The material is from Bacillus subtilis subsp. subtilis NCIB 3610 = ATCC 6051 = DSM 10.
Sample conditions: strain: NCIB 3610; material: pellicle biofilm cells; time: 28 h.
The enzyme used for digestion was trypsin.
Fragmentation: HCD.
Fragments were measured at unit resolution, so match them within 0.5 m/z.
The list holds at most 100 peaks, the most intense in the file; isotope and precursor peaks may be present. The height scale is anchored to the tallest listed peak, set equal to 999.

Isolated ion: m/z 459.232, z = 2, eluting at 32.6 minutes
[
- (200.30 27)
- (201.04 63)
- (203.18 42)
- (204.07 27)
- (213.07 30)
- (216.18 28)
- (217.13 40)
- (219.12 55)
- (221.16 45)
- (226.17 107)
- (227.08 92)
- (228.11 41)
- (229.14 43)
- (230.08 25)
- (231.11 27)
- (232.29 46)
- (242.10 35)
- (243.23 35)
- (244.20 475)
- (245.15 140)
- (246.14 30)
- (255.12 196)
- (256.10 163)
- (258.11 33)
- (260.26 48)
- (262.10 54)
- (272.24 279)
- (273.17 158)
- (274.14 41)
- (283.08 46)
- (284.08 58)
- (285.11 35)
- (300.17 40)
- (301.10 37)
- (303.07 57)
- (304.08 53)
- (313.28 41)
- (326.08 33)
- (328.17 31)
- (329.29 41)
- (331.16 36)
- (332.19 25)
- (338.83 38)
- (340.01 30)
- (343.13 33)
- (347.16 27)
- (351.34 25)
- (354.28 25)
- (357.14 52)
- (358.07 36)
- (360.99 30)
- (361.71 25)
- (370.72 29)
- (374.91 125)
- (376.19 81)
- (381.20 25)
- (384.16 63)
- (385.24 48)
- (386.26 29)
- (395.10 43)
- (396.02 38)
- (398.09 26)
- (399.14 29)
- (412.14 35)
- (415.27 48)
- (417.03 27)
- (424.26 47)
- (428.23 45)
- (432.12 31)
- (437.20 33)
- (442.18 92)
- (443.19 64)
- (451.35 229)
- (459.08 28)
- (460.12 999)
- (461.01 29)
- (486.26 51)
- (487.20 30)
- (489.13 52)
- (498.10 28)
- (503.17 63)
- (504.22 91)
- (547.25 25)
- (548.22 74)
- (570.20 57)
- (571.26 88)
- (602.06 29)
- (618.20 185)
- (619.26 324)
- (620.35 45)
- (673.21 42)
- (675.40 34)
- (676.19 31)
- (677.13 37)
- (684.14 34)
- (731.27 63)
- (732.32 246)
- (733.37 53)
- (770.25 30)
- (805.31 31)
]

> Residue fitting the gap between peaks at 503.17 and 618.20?
The residue mass of aspartate (D) is 115.03, which matches the gap of 115.03.

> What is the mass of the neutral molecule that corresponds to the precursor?
Result 916.449 Da; calc: (m/z − 1.00728) × 2.

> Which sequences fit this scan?
WLDQMPK
Confidence: 0.95
Could also be: nothing close

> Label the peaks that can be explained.
244.20 -> y2; 503.17 -> y4; 618.20 -> y5; 731.27 -> y6; 300.17 -> b2; 272.24 -> a2

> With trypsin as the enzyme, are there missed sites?
Missed cleavages: none.

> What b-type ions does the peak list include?
b2.

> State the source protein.
Zinc chaperone YciC (yciC, P94400), residues 278 to 284.

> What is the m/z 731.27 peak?
m/z 731.27 represents y6, namely the last 6 residues (LDQMPK), charge 1+.